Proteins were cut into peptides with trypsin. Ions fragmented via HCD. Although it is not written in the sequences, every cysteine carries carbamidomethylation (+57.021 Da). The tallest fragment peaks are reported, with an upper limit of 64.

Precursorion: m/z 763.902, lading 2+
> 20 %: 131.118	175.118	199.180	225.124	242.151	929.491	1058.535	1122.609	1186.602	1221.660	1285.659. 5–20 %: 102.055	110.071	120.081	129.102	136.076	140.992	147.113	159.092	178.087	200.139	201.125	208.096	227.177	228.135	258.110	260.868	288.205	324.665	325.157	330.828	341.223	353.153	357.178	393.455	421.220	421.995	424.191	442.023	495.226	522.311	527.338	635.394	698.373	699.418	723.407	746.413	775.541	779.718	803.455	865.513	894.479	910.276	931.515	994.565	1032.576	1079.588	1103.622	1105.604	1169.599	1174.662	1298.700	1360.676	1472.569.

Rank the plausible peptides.
LQVQEFM[+15.9949]LSFLR
Conf.: 99%
Next best: -

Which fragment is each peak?
102.055  immonium E
120.081  immonium F
175.118  y1
225.124  b2-NH3
242.151  b2
288.205  y2
341.223  b3
357.178  int. VQE
495.226  int. FM[+15.9949]LS
522.311  y4
635.394  y5
929.491  y7
1058.535  y8
1186.602  y9
1285.659  y10